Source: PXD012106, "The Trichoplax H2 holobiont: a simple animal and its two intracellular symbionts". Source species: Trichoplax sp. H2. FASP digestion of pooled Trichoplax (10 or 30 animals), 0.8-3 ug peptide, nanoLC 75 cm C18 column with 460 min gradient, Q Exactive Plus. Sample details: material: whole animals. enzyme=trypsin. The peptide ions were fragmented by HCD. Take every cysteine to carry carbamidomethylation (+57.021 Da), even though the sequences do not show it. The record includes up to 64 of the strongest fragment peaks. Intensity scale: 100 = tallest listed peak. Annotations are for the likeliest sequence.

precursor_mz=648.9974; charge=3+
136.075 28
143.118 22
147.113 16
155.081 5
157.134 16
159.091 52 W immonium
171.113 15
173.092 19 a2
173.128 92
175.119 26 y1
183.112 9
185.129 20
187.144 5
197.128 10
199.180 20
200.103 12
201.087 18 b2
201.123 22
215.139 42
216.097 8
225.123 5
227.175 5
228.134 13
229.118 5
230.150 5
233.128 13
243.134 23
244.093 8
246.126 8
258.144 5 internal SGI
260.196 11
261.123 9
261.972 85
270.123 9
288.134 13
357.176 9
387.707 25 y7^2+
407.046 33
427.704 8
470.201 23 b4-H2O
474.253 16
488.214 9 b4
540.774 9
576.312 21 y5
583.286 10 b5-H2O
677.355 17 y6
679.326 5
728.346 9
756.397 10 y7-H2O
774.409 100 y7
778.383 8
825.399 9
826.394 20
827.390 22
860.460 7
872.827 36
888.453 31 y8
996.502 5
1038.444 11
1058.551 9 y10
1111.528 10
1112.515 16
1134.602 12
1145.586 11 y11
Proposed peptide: AEWTIAQSGINPTSNSIR
Estimated confidence: 99%
PTMs: none; Calculated mass: 1943.9701 Da; Matched intensity: 33%; Cleavages seen: 9 of 17; From protein: Ig-like domain-containing protein (TRIADDRAFT_55979, B3RTM6); Position in protein: 710-727; Neutral mass: 1943.970 Da; Order not shown by the fragments: A1-E2, W3-T4, I5-Q7, G9-I10, S14-I17